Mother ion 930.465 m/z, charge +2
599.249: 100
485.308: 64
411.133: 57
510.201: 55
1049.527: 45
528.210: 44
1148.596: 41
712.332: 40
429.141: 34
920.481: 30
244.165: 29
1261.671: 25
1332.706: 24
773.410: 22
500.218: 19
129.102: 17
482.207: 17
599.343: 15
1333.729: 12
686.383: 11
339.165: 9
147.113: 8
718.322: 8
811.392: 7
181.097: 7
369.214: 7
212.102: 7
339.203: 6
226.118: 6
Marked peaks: 147.113 [y1], 485.308 [y4], 599.343 [y5], 686.383 [y6], 773.410 [y7], 920.481 [y8], 1049.527 [y9], 1148.596 [y10], 1261.671 [y11], 1332.706 [y12], 429.141 [b4], 528.210 [b5], 599.249 [b6], 712.332 [b7], 811.392 [b8], 129.102 [y1-H2O], 411.133 [b4-H2O], 510.201 [b5-H2O], 500.218 [a5], 212.102 [int(NP)], 226.118 [int(PQ)], 339.203 [int(PQL)], 369.214 [int(PTVA)]
Best match: C[Pyro-carbamidomethyl]SPTVALVEFSSNPQLK
Probability: 0.70
Close rivals: something unlisted - 0.30

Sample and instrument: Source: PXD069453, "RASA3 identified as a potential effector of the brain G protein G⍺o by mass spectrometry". organism=Mus musculus. Conditions of this sample: material: whole brain lysate immunoprecipitate; treatment: anti-Gαo IP, GTPγS; dose: 100 µM nucleotide; extract: gel plug in-gel tryptic digest. The proteins were cleaved with trypsin. The measurements were made on Q Exactive Plus.